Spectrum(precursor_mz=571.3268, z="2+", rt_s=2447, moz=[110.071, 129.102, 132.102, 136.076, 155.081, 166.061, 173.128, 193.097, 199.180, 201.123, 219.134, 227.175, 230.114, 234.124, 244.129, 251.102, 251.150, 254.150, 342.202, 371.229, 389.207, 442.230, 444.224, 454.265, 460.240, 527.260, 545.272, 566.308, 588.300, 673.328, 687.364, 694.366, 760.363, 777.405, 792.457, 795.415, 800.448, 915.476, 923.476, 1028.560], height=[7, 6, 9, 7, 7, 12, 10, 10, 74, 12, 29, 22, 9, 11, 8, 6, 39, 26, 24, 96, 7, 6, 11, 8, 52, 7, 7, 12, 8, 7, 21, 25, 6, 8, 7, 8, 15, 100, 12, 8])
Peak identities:
460.240: y4
588.300: y5 +Q
687.364: y6 +V
800.448: y7 +I
915.476: y8 +D
1028.560: y9 +I
227.175: b2 +LI
342.202: b3 +D
129.102: y1-H2O
244.129: y2-H2O
442.230: y4-H2O
199.180: a2
Possible identities: {"LIDIVQPTDK": "firm, 99%"}
PTMs: none
Calculated mass: 1140.6390 Da
Share of listed intensity explained: 45%
Bond coverage: 6 of 9
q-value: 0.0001

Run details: The enzyme used for digestion was trypsin. Recorded with HCD fragmentation (instrument: LTQ Orbitrap).